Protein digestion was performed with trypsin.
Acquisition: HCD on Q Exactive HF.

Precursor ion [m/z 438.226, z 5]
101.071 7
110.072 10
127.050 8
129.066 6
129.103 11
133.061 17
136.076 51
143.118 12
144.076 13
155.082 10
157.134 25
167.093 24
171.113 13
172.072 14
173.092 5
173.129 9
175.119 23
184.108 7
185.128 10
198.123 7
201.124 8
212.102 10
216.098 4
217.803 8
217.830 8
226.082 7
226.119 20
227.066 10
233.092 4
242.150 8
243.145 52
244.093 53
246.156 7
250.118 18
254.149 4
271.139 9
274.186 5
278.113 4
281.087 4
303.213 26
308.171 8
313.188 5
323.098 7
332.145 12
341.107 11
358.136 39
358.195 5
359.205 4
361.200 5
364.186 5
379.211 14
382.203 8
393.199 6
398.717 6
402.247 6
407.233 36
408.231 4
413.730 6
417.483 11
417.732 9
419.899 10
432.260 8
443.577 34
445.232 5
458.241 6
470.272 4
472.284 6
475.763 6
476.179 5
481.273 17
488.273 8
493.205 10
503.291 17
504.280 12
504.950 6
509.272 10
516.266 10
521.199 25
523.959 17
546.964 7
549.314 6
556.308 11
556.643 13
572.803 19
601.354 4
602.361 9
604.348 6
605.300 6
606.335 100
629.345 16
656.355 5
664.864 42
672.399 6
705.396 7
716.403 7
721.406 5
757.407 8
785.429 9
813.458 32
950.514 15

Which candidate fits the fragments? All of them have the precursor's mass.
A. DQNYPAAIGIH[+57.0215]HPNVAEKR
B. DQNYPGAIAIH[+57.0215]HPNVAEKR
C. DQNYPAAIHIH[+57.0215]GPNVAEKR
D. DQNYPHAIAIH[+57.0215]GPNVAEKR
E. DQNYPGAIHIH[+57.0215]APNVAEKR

Candidate B: DQNYPGAIAIH[+57.0215]HPNVAEKR.

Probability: 0.85
Matched peaks: imm(Q) at 101.071 | imm(H) at 110.072 | int GA at 129.066 | imm(Y) at 136.076 | int VA-CO at 143.118 | int PG at 155.082 | int AI-CO at 157.134 | int VA at 171.113 | y1 at 175.119 | int PN-CO at 184.108 | int AI at 185.128 | int PN at 212.102 | a2 at 216.098 | b2-H2O at 226.082 | int PGA at 226.119 | b2-NH3 at 227.066 | int GAI at 242.150 | y4-H2O 2+ at 243.145 | b2 at 244.093 | int NY-CO at 250.118 | int NY at 278.113 | y2 at 303.213 | int IH[+57.0215] at 308.171 | int GAIA at 313.188 | int H[+57.0215]H at 332.145 | b3-NH3 at 341.107 | b3 at 358.136 | int AIH[+57.0215] at 379.211 | y9 3+ at 382.203 | y7-NH3 2+ at 398.717 | y7 2+ at 407.233 | y10 3+ at 419.899 | y3 at 432.260 | y11 3+ at 443.577 | int IH[+57.0215]H at 445.232 | y8 2+ at 475.763 | y12 3+ at 481.273 | a4 at 493.205 | y4 at 503.291 | y13 3+ at 504.950 | int AIH[+57.0215]H at 516.266 | b4 at 521.199 | y14 3+ at 523.959 | y15 3+ at 556.308 | y15 3+ isotope at 556.643 | y9 2+ at 572.803 | y5 at 602.361 | y10 2+ at 629.345 | y11-NH3 2+ at 656.355 | y11 2+ at 664.864 | y6 at 716.403 | y12 2+ at 721.406 | y14 2+ at 785.429 | y7 at 813.458 | y8 at 950.514